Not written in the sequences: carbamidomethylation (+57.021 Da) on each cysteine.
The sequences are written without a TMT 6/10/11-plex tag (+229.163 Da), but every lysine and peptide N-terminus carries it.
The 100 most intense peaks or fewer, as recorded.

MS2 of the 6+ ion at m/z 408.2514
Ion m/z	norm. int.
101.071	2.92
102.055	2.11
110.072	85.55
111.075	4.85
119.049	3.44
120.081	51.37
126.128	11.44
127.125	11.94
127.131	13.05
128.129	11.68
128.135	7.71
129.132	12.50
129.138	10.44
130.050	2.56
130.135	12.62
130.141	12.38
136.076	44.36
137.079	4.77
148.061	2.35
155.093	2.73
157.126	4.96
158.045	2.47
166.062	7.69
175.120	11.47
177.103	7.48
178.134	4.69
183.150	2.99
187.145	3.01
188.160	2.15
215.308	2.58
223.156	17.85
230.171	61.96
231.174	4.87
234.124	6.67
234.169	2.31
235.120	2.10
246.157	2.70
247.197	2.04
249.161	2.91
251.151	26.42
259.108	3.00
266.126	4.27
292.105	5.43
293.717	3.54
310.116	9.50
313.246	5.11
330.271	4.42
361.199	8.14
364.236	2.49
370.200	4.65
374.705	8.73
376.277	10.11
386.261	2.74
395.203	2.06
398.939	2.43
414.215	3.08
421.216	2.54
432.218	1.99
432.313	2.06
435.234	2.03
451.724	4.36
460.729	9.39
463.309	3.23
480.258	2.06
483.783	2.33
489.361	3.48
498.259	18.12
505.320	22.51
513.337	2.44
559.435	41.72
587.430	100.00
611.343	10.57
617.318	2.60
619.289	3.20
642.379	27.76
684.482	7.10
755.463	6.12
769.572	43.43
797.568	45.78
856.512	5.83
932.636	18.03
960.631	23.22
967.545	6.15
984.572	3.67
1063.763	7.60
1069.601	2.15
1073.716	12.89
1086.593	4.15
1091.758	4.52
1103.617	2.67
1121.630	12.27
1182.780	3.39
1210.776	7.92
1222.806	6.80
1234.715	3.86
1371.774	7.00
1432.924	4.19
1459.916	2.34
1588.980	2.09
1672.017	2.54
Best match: KPLYLHLHQTLHKE
Confidence in the match: 99%
Runners-up: none close
Error: -1.0 ppm
Explained intensity: 73%
Backbone bonds with an ion: 13 of 13
Species: Homo sapiens
Labelled peaks: 148.061 y1 | 505.320 y2 | 642.379 y3 | 755.463 y4 | 856.512 y5 | 984.572 y6 | 1121.630 y7 | 1234.715 y8 | 1371.774 y9 | 587.430 b1 | 684.482 b2 | 797.568 b3 | 960.631 b4 | 1073.716 b5 | 1210.776 b6 | 1588.980 b9 | 130.050 y1-H2O | 967.545 y6-NH3 | 483.783 y6-H2O 2+ | 1103.617 y7-H2O | 1672.017 b10-H2O | 559.435 a1 | 769.572 a3 | 932.636 a4 | 1182.780 a6 | 223.156 int. LH-CO | 251.151 int. LH | 266.126 int. HQ | 364.236 int. LHL | 414.215 int. YLH | 480.258 int. LHQT | 101.071 imm. Q | 102.055 imm. E | 110.072 imm. H | 136.076 imm. Y | 230.171 tag ion | 126.128 reporter | 127.125 reporter | 127.131 reporter | 128.129 reporter | 128.135 reporter | 129.132 reporter | 129.138 reporter | 130.135 reporter | 130.141 reporter | 111.075 imm. H M+1 | 137.079 imm. Y M+1 | 231.174 tag ion M+1

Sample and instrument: The sample was taken from Homo sapiens. Sample details: strain: iPSC line with NKX2-1 GFP and SFTPC tdTomato reporters; material: iPSC-derived alveolar epithelial type 2 cells; genotype: doxycycline-inducible KRAS G12D in AAVS1; extract: whole proteome; tmt mix: doxycycline vs vehicle. Digest: trypsin. MS instrument: Q Exactive HF-X. Fragment m/z values are singly charged equivalents where a charge could be assigned, and as recorded otherwise.